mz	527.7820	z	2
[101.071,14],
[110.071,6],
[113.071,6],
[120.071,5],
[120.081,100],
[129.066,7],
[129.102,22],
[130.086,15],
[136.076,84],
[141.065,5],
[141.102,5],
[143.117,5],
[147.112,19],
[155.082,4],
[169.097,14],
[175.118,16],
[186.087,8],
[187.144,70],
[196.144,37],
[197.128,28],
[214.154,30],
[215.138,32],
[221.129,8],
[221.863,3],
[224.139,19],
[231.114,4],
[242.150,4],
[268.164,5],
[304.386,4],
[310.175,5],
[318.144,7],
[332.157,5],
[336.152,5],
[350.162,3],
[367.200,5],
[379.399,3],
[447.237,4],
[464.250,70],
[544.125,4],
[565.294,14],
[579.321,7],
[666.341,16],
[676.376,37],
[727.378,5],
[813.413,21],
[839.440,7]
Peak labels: 147.112 -> y1 +K; 310.175 -> y2 +Y; 367.200 -> y3 +G; 464.250 -> y4 +P; 565.294 -> y5 +T; 666.341 -> y6 +T; 813.413 -> y7 +F; 242.150 -> b2 +QL; 129.102 -> y1-H2O; 130.086 -> y1-NH3; 224.139 -> b2-H2O; 727.378 -> b7-H2O; 101.071 -> a1; 214.154 -> a2; 155.082 -> internal PG; 318.144 -> internal PGY; 120.081 -> imm. F; 136.076 -> imm. Y
Peptide: QLFTTPGYK
Assignment confidence: near certain
Competing matches: nothing close
Calculated monoisotopic mass: 1053.5495 Da
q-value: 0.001
Protein: phosphoenolpyruvate carboxylase (PCOR1329_LOCUS59042, A0ABN9VP32)

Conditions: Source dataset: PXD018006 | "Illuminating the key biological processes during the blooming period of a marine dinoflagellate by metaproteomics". This sample is of Prorocentrum donghaiense origin. Sample conditions: material: cells (field phytoplankton); setting: coastal sea, dinoflagellate bloom area; extract: tryptic peptides, high-pH reversed-phase fraction. The proteins were cleaved with trypsin. The fragmentation method was HCD, and the measurements were made on Q Exactive HF.